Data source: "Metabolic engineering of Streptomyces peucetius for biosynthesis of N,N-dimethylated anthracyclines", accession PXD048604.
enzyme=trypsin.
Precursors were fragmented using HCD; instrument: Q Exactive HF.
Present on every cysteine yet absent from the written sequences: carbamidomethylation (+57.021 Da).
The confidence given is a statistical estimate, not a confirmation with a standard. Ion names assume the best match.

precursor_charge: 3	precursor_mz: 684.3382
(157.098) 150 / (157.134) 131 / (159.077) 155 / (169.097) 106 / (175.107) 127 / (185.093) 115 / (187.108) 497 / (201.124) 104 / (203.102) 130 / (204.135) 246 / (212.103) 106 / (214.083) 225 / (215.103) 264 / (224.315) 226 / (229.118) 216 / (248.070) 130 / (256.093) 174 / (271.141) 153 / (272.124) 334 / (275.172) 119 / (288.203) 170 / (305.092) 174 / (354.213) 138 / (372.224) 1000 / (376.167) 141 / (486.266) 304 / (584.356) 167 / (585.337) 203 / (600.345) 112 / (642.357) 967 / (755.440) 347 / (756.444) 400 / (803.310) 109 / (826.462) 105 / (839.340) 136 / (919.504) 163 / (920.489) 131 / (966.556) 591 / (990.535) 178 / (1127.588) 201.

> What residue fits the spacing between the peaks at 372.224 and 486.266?
Here the gap is 114.042, a match for asparagine (N) with its residue mass of 114.043.

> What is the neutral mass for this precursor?
2049.993 Da, found by subtracting 1.00728 from the m/z and multiplying the difference by 3.

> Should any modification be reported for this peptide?
The answer is no.

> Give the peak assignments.
y2 204.135
y3 275.172
y4 372.224
y5 486.266
y6 585.337
y7 642.357
y8 755.440
b2 203.102
b8 839.340
y2-NH3 187.108
y4-H2O 354.213
b2-H2O 185.093
a2 175.107
internal GV 157.098
internal TG 159.077
internal PA 169.097
internal DL-CO 201.124
internal NP 212.103
internal DL 229.118
internal GVN 271.141

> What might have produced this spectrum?
TTTGTDFDLDASAIGVNPAGK (0.99)

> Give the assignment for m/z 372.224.
At m/z 372.224: y4, corresponding to the last 4 residues (PAGK), charge 1+.